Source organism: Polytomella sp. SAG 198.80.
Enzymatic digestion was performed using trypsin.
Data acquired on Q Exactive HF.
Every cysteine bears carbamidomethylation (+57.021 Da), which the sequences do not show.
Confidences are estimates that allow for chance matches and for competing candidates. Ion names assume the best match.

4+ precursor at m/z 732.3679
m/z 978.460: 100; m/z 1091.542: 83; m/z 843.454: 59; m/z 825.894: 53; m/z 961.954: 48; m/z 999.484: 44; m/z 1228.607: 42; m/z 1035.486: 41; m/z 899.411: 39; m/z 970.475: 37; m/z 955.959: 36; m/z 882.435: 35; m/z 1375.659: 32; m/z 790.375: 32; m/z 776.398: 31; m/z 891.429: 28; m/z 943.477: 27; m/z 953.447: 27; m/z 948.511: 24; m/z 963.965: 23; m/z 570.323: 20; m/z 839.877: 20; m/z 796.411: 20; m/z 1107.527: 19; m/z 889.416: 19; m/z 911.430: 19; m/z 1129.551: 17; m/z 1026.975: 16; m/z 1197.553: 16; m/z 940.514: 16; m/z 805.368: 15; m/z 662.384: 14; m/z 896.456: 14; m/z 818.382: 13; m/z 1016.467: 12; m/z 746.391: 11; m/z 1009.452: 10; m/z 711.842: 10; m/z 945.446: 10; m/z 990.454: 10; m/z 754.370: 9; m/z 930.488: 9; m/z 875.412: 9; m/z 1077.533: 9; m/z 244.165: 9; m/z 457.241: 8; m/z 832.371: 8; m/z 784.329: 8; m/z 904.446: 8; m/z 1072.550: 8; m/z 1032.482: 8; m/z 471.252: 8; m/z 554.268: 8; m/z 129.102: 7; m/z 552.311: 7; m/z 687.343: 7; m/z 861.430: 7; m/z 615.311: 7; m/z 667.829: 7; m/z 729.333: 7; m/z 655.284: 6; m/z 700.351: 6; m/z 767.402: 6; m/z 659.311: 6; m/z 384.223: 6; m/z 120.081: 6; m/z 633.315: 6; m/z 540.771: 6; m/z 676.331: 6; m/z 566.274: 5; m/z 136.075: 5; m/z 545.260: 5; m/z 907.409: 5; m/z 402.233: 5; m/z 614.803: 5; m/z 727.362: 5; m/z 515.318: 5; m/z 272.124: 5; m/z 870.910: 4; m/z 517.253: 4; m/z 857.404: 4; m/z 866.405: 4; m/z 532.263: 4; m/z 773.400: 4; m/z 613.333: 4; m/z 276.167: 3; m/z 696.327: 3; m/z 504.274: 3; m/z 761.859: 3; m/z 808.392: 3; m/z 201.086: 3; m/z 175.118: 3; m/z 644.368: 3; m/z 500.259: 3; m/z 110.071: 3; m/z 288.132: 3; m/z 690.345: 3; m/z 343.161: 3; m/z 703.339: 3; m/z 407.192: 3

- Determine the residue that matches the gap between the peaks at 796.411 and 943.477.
  gap=147.066; residue=phenylalanine (F); residue mass=147.068

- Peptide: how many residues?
  It has 27 residues.

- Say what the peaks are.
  {"y2 +PK": 244.17, "y4 +GT": 402.23, "y5 +L": 515.32, "y6 +F": 662.38, "y9 +GTQ": 948.51, "y22^2": 1228.61, "b4": 343.16, "b5 +K": 471.25, "b6 +V": 570.32, "b8 +PE": 796.41, "b9 +F": 943.48, "b10 +W": 1129.55, "b14^3": 500.26, "b24^3": 861.43, "y1-H2O": 129.10, "y4-H2O": 384.22, "y6-H2O": 644.37, "b6-H2O": 552.31, "imm. F": 120.08, "imm. Y": 136.08}

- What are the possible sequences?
  IGGDKVPEFWGKPSSYTEGTQFLGTPK (99%)